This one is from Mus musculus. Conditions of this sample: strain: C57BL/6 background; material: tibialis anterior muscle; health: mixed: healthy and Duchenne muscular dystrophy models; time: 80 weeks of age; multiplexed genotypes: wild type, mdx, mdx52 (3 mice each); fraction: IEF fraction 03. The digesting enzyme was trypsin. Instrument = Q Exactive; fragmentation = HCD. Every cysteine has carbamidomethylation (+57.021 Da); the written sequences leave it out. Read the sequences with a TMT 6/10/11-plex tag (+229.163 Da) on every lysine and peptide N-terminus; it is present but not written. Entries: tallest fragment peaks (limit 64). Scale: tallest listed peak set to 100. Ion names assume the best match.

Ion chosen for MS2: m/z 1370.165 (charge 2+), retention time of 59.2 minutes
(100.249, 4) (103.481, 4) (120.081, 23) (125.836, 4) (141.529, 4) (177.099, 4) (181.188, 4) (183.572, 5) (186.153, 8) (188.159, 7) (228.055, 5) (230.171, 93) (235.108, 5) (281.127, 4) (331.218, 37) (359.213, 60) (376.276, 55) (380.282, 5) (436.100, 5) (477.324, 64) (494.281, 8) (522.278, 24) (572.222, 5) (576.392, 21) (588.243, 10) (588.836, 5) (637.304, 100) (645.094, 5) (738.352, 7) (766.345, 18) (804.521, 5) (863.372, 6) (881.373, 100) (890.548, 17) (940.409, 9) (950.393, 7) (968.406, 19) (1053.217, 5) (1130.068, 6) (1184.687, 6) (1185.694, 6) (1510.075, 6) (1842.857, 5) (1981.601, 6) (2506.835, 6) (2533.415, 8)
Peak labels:
376.28 y1 +K
477.32 y2 +T
576.39 y3 +V
890.55 y6 +SNL
1184.69 y8 +FF
359.21 b1 +E
522.28 b2 +Y
637.30 b3 +D
766.35 b4 +E
881.37 b5 +D
968.41 b6 +S
950.39 b6-H2O
331.22 a1
494.28 a2
738.35 a4
940.41 a6
235.11 int. FS
588.24 int. PGGNFD
120.08 immonium F
230.17 whole tag
1185.69 y8 M+1
Assignment: EYDEDSPGGNFDFFSNLVTK, probability 0.99
Modified residues: only the fixed ones; Monoisotopic mass: 2738.3117 Da; Intensity explained: 84%; From protein: Epimerase family protein SDR39U1 (Sdr39u1, Q5M8N4); Measured neutral mass: 2738.315 Da; Residues the ladder does not order: P7-D12, S15-L17